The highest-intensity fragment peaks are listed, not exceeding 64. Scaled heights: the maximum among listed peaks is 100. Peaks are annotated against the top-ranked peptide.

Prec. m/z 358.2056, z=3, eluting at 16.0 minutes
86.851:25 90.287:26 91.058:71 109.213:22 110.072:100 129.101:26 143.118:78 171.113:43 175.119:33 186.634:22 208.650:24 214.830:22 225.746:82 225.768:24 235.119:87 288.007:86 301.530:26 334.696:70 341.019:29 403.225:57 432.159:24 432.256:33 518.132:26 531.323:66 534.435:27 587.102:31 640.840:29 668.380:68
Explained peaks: 175.119 y(1)+ +R; 432.256 y(4)+ +ASV; 531.323 y(5)+ +V; 668.380 y(6)+ +H; 334.696 y(6)++; 403.225 y(7)++ +H; 171.113 b(2)+ +VA; 143.118 a(2)+; 235.119 internal PH; 110.072 immonium H
Peptide candidates:
  VAPHHVASVR, probability 0.99
Mods: none; Elemental formula: C47H77N17O12; Calculated monoisotopic mass: 1071.5938 Da; Share of listed intensity explained: 51%; Bond coverage: 6 of 9; From protein: MarR family transcriptional regulator (OGH68_25215, A0ABY6IBS3); Observed mass: 1071.595 Da; Residues whose order the peaks leave open: V1-A2, A7-V9

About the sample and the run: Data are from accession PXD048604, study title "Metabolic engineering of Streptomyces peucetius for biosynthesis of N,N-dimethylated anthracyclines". The sample derives from Streptomyces peucetius subsp. caesius. Protease for the digest: trypsin. Instrument and fragmentation method: Q Exactive HF, HCD.